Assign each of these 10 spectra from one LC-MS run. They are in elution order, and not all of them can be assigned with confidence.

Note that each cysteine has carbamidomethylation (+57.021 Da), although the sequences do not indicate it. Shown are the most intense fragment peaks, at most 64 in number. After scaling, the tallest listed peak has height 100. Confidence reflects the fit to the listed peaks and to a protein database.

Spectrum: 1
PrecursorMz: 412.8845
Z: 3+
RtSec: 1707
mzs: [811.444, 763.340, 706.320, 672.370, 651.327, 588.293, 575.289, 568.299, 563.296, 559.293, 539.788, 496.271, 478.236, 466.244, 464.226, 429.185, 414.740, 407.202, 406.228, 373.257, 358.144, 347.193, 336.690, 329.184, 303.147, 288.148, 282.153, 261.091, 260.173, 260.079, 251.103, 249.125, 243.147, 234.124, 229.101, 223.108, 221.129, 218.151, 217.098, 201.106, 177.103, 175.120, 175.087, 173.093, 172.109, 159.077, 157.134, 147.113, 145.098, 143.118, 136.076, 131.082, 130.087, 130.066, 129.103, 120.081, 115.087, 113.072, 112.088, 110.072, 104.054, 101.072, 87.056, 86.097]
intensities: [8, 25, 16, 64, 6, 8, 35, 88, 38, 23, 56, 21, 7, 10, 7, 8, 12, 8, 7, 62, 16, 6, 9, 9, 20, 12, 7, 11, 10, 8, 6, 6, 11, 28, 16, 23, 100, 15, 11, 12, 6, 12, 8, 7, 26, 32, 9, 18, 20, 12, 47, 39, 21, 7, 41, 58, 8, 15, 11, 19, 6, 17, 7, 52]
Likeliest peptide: TGSYRPSDLAR(me)
P(correct): 80%
Marked peaks:
- y10²⁺, 568.299
- y6, 672.370
- y3, 373.257
- y9²⁺, 539.788
- imm. L/I, 86.097
- imm. Y, 136.076
- a2, 131.082
- b2, 159.077
- y1-NH3, 172.109
- internal-SY-CO, 223.108
- y10-H2O²⁺, 559.293
- y8²⁺, 496.271
- y7²⁺, 414.740
- imm. R-NH3, 112.088
- y2-NH3, 243.147
- y2, 260.173
- y6²⁺, 336.690
- y7-NH3, 811.444
- internal-SYR, 407.202
- internal-GSYR, 464.226
- y7-NH3²⁺, 406.228
- internal-SY, 251.103

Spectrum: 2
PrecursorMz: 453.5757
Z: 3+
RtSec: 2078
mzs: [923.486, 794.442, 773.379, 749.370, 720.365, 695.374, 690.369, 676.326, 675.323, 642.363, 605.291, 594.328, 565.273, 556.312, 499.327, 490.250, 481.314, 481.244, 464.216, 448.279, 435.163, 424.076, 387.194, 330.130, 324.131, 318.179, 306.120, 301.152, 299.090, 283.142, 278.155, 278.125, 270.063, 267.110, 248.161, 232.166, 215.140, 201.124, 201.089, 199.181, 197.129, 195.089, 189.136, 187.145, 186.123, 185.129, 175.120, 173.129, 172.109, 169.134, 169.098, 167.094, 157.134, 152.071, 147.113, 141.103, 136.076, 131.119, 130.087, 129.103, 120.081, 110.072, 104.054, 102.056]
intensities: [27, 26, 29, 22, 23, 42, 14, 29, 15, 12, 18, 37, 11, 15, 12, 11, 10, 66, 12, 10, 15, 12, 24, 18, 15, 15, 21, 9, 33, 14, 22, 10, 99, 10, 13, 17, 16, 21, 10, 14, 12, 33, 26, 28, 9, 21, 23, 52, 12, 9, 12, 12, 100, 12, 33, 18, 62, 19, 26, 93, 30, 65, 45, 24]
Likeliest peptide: LQGHEVTIYER(me)
P(correct): 70%
Runners-up: LQGHEVTIYE(me)R (20%)
These differ only in where the modification sits.
Organism: Kuenenia stuttgartiensis
Marked peaks for the first candidate:
- y3, 481.244
- imm. H, 110.072
- imm. Y, 136.076
- y5, 695.374
- y4, 594.328
- y7, 923.486
- y1, 189.136
- y6, 794.442
- imm. E, 102.056
- internal-GHE-H2O, 306.120
- internal-GHE, 324.131
- y2, 318.179
- b5²⁺, 283.142
- y3-NH3, 464.216
- y1-NH3, 172.109
- b5, 565.273
- y2-NH3, 301.152

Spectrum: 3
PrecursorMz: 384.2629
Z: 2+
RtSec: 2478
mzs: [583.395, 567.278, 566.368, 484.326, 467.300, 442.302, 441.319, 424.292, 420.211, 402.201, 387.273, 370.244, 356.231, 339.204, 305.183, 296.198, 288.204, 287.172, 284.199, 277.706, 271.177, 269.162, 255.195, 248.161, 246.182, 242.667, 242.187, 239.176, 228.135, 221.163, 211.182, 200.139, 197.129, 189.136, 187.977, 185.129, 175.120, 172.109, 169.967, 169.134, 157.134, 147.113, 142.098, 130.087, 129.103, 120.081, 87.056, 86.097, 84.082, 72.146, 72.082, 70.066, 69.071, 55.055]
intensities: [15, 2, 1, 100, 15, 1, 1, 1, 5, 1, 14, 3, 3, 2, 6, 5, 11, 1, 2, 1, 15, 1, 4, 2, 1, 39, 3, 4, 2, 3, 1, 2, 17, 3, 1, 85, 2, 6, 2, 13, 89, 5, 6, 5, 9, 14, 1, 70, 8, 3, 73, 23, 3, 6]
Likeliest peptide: ALVPVVR(me)
P(correct): 90%
Molecular formula: C36H66N10O8
Calculated monoisotopic mass: 766.5065 Da
Bonds covered: 5 of 6
Marked peaks:
- y4, 484.326
- a2, 157.134
- b2, 185.129
- imm. V, 72.082
- imm. L/I, 86.097
- y4²⁺, 242.667
- imm. P, 70.066
- internal-VP, 197.129
- y5, 583.395
- y2-NH3, 271.177
- y4-NH3, 467.300
- y3, 387.273
- internal-VP-CO, 169.134
- y2, 288.204
- y1-NH3, 172.109
- internal-VPV, 296.198
- y1, 189.136
- y3-NH3, 370.244
- b3, 284.199
- y5-NH3, 566.368

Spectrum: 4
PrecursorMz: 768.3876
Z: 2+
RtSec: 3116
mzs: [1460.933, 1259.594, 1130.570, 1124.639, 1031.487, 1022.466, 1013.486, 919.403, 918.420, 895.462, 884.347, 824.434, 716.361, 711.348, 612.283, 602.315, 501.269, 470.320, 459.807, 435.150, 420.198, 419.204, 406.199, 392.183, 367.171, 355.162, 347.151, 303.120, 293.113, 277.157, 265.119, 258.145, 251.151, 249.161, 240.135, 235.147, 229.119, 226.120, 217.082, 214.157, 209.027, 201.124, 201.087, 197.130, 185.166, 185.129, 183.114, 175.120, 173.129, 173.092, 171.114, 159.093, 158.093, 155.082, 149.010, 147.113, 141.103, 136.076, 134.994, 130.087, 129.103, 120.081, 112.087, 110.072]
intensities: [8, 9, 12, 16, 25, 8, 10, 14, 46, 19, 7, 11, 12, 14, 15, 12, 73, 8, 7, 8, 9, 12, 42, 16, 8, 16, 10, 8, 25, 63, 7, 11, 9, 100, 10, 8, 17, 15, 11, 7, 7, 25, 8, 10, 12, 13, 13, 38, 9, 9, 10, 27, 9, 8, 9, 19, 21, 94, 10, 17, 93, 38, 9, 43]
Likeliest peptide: LYEVLSN(deam)NTPQEK
P(correct): 95%
Molecular formula: C67H106N16O25
Calculated monoisotopic mass: 1534.7515 Da
Bonds covered: 7 of 12
Organism: Kuenenia stuttgartiensis
Marked peaks:
- a2, 249.161
- imm. Y, 136.076
- y1-H2O, 129.103
- y4, 501.269
- b2, 277.157
- y8, 918.420
- b3, 406.199
- internal-YE, 293.113
- internal-LS, 201.124
- y1, 147.113
- y1-NH3, 130.087
- internal-EV, 229.119
- internal-PQE, 355.162
- internal-YEV, 392.183
- internal-PQ, 226.120
- internal-LS-H2O, 183.114
- y5, 602.315
- y6, 716.361
- y10, 1130.570
- y2-H2O, 258.145
- y9-H2O, 1013.486
- internal-LS-CO, 173.129
- internal-YE-CO, 265.119

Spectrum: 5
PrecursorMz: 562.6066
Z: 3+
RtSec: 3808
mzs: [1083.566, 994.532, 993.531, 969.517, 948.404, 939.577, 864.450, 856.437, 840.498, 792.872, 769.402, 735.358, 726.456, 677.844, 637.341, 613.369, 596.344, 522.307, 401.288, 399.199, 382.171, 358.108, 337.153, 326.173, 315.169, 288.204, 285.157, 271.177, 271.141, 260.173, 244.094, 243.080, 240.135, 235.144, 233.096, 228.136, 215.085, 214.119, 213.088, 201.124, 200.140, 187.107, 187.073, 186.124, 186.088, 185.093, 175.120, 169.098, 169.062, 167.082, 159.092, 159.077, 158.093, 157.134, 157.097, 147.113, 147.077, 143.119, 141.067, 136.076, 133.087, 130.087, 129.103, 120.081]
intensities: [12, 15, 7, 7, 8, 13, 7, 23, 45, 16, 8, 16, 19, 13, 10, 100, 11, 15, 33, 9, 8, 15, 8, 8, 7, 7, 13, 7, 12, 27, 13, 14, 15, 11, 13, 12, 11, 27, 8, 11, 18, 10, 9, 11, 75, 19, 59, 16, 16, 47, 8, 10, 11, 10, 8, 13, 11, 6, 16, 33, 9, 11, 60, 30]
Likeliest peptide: VDDFIREGDDYAIR at M+2
P(correct): 99%
Molecular formula: C73H110N20O26
Calculated monoisotopic mass: 1682.7900 Da
Bonds covered: 6 of 13
Marked peaks:
- y1, 175.120
- imm. Y, 136.076
- imm. F, 120.081
- y13²⁺, 792.872
- y12²⁺, 735.358
- y4, 522.307
- y11²⁺, 677.844
- y1-NH3, 158.093
- a2, 187.107
- y2-NH3, 271.177
- y2, 288.204

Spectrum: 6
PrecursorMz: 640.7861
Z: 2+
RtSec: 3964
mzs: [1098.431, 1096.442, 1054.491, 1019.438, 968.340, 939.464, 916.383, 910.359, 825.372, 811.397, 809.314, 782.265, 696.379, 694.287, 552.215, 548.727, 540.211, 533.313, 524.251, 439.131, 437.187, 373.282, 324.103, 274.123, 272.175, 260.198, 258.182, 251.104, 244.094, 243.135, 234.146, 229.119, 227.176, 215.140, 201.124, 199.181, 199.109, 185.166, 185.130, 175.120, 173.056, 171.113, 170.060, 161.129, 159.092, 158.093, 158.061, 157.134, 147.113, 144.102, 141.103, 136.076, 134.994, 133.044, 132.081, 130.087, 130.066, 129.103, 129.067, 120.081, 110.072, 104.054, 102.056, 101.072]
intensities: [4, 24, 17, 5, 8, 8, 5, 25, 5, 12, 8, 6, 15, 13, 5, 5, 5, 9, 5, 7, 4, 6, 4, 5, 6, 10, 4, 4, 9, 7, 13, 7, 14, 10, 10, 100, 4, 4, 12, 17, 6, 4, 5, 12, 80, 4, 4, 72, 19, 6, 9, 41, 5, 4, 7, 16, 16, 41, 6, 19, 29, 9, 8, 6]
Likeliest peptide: ALWTDYSGMSK + a sodium ion in place of a proton (+21.982 Da) (site open)
P(correct): 90%
Organism: Kuenenia stuttgartiensis
Marked peaks:
- imm. W, 159.092
- a2, 157.134
- imm. Y, 136.076
- y1-H2O, 129.103
- y8, 910.359
- y9, 1096.442
- y1, 147.113
- y1-NH3, 130.087
- y2, 234.146
- b2, 185.130
- imm. M, 104.054
- y7, 809.314
- y9-NH3²⁺, 540.211
- y9²⁺, 548.727
- b8, 916.383

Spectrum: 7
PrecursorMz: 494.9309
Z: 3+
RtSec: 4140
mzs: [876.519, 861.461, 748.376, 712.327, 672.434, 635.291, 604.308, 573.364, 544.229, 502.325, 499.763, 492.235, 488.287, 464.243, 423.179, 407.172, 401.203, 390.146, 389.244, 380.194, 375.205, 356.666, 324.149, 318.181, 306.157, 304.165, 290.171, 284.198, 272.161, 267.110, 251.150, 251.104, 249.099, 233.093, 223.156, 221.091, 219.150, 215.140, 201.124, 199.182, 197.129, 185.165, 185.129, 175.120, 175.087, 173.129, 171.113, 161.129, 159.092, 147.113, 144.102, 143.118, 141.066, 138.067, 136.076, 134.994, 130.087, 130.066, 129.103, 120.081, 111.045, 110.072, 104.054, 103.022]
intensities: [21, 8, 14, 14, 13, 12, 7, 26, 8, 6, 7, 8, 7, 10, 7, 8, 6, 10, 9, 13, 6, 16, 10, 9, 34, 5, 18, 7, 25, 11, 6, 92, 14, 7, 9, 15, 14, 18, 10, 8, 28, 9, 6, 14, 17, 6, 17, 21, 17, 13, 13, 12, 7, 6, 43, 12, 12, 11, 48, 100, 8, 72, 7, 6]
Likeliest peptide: ELLEHILTDEE(me)K
P(correct): 70%
Marked peaks:
- imm. H, 110.072
- y1-H2O, 129.103
- y2-H2O, 272.161
- y2, 290.171
- a2, 215.140
- y6, 748.376
- y1, 147.113
- internal-LEH, 380.194
- y5, 635.291
- y1-NH3, 130.087
- y7, 861.461
- b5-H2O, 604.308
- y8²⁺, 499.763
- y3-H2O, 401.203

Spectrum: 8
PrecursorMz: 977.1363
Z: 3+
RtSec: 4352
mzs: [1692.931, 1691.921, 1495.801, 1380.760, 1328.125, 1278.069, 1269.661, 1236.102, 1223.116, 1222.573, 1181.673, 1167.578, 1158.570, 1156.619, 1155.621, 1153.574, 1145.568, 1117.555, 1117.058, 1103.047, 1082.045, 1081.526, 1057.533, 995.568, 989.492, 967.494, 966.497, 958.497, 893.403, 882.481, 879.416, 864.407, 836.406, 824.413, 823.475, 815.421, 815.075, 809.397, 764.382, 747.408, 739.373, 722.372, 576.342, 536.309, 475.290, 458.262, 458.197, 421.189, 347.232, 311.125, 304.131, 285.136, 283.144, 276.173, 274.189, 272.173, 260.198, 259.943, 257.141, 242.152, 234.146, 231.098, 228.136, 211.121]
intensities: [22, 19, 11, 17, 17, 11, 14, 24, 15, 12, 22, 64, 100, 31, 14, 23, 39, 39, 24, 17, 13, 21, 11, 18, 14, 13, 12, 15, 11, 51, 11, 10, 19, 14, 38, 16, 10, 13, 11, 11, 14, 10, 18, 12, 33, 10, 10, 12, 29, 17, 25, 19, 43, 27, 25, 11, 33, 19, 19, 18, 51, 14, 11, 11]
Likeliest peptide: FKVNMTDDRLTRPVEETEATHFYE at M+1
P(correct): 90%
Molecular formula: C128H194N34O43S
Calculated monoisotopic mass: 2927.3760 Da
Bonds covered: 10 of 23
Marked peaks:
- b20-H2O²⁺, 1158.570
- b20²⁺, 1167.578
- b19²⁺ isotope, 1117.555
- b2, 276.173
- b21²⁺, 1236.102
- b19²⁺, 1117.058
- b18²⁺, 1081.526
- b7, 836.406
- y2, 311.125
- y16²⁺, 989.492
- b12²⁺, 739.373
- b16²⁺, 966.497
- y3, 458.197

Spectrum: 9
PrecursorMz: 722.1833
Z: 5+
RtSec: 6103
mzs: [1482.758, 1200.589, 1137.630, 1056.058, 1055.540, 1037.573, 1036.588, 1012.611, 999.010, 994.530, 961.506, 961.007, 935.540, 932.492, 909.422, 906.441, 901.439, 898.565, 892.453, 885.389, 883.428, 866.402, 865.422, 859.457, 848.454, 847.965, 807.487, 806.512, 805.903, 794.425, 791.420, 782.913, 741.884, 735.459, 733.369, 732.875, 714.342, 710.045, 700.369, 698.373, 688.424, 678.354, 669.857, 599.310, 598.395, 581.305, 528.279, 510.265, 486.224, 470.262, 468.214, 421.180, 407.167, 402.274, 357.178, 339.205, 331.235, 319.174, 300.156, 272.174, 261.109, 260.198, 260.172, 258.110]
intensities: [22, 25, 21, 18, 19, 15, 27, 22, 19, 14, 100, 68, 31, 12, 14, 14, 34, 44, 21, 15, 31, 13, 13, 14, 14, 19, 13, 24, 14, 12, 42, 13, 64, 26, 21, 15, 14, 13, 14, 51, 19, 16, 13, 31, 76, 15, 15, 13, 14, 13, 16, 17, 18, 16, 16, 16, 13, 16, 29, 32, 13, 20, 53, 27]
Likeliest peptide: AALGSGAATNSLADIEGAEVLIVSGSNTTEAHPVAALK at M+1
P(correct): 90%
Molecular formula: C154H257N43O56
Calculated monoisotopic mass: 3604.8584 Da
Bonds covered: 18 of 37
Marked peaks:
- y6, 598.395
- y15²⁺, 741.884
- y14²⁺, 698.373
- y16²⁺, 791.420
- b11, 901.439
- b11-H2O, 883.428
- b8, 599.310
- y9, 935.540
- internal-LAD, 300.156
- internal-EGA, 258.110
- y10, 1036.588
- y7, 735.459
- b14, 1200.589
- y15, 1482.758
- y15-NH3²⁺, 733.369
- y11, 1137.630
- y2, 260.198
- y17²⁺, 847.965
- y4, 402.274
- internal-PVAA, 339.205
- internal-GAEV, 357.178
- b8-H2O, 581.305
- b7, 528.279
- y15-H2O²⁺, 732.875
- b9, 700.369
- y13²⁺, 669.857
- b7-H2O, 510.265
- y3, 331.235
- y16-NH3²⁺, 782.913

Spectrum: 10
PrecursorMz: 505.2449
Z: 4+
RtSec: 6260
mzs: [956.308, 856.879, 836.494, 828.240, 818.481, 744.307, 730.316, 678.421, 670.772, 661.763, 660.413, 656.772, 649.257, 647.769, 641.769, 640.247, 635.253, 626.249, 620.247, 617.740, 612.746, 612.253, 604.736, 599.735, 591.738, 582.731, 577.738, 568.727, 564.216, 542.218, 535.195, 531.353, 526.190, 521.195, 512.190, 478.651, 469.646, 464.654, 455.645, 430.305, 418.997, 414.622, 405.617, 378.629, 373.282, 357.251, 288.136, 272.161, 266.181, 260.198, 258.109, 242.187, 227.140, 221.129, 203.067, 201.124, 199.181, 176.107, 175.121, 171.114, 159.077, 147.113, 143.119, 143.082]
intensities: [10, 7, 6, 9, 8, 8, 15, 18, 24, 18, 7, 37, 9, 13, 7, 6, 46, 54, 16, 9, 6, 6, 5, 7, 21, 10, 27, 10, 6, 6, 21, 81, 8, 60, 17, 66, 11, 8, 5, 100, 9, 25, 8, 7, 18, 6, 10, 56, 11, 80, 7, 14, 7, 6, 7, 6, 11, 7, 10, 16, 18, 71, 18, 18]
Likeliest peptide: AADSQDSDQLLSAFTGLLK plus a potassium ion in place of a proton (+37.956 Da), site not determined
P(correct): 90%
Marked peaks:
- y4, 430.305
- y5, 531.353
- y2, 260.198
- y1, 147.113
- internal-LSA, 272.161
- y6, 678.421
- b2, 143.082
- y3, 373.282
- y2-H2O, 242.187
- y5²⁺, 266.181
- b9, 956.308
- b8, 828.240
- y8-H2O, 818.481
- b3, 258.109
- y6-H2O, 660.413
- y8, 836.494

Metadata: The study's record names Candidatus Kuenenia stuttgartensis and Candidatus Brocadia sapporoensis. Peptides were produced with trypsin as the protease. Fragment spectra were generated by HCD and measured on Q Exactive.